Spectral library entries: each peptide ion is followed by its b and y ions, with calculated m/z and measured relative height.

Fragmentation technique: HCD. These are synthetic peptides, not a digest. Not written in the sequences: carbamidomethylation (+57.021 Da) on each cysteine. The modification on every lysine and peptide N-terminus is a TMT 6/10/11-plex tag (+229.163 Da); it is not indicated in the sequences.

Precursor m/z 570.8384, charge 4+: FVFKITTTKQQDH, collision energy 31
-----
709.092  1000 [b12 3+]
156.077  390 [y1]
670.750  240 [b11 3+]
585.378  180 [b9 3+]
628.064  150 [b10 3+]
271.104  120 [y2]
490.820  100 [b4 2+]
547.362  70 [b5 2+]
553.326  40 [y10 3+]
597.886  30 [b6 2+]
399.162  20 [y3]
442.743  20 [y5 2+]
476.307  20 [b2]
635.372  20 [y12 3+]
648.410  20 [b7 2+]
377.239  10 [b1]
493.267  10 [y6 2+]
527.221  10 [y4]
594.315  10 [y8 2+]
-----

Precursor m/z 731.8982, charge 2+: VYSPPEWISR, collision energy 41
-----
579.334  1000 [b3]
329.239  960 [b1]
175.119  870 [y1]
561.314  690 [y4]
492.302  570 [b2]
902.482  490 [b6]
884.462  460 [y7]
1134.558  290 [y9]
971.495  210 [y8]
262.151  180 [y2]
375.235  130 [y3]
787.410  100 [y6]
1088.561  60 [b7]
690.357  50 [y5]
676.387  40 [b4]
394.208  30 [y6 2+]
-----

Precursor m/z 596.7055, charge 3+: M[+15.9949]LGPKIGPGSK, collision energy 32
-----
674.403  1000 [y5]
557.857  820 [b6 2+]
649.913  740 [y9 2+]
706.456  680 [y10 2+]
617.382  630 [y4]
586.367  550 [b7 2+]
621.403  500 [y8 2+]
501.315  430 [b5 2+]
377.206  370 [b1]
787.488  240 [y6]
376.276  170 [y1]
490.290  160 [b2]
309.195  120 [y4 2+]
520.329  110 [y3]
463.308  80 [y2]
1412.834  50 [b10]
337.705  40 [y5 2+]
663.404  40 [b9 2+]
1411.904  40 [y10]
634.894  20 [b8 2+]
1114.706  20 [b6]
1144.745  20 [y7]
1171.727  20 [b7]
1001.622  10 [b5]
-----

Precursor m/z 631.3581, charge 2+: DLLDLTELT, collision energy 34
-----
686.392  1000 [b4]
1029.567  500 [b7]
799.476  370 [b5]
571.365  330 [b3]
900.524  310 [b6]
233.150  130 [y2]
458.281  120 [b2]
120.066  100 [y1]
-----